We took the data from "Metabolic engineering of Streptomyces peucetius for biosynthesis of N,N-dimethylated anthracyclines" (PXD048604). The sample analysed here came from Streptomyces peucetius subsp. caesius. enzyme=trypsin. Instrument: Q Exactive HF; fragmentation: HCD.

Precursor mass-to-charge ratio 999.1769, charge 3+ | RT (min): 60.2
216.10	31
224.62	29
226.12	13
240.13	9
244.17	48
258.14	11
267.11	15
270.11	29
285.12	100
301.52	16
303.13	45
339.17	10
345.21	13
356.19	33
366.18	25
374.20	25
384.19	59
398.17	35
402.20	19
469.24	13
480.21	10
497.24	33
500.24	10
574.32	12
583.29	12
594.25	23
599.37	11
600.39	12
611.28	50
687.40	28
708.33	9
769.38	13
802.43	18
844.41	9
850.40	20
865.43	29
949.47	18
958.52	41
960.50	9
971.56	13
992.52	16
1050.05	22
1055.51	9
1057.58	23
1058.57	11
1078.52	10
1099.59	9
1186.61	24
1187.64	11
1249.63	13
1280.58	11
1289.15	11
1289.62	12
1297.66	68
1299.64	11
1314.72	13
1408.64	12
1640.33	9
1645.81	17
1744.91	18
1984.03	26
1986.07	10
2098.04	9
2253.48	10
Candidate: SAGSVPGNQVN(deam)PAAVEAMKEVGVDISAATPK, 0.95
Mods: deamidation on N11
Theoretical neutral mass: 2994.4968 Da
Matched intensity: 55%
Precursor neutral mass: 2994.509 Da
Stretches of unproven order: S1-G3, P6-Q9, P12-A14, V15-M18, G22-V23, S26-A28, P30-K31
Ions assigned: 216.10: b3, 240.13: internal PAA, 244.17: y2, 258.14: internal KE, 285.12: b4-H2O, 303.13: b4, 345.21: y3, 374.20: a5, 384.19: b5-H2O, 402.20: b5, 574.32: y6, 611.28: internal PGNQVN(deam), 687.40: y7, 802.43: y8, 958.52: y10, 992.52: y20^2, 1050.05: y21^2, 1057.58: y11, 1099.59: y22^2, 1186.61: y12, 1289.15: y26-NH3^2, 1297.66: y26^2, 1314.72: y13, 1744.91: y17, 1984.03: y20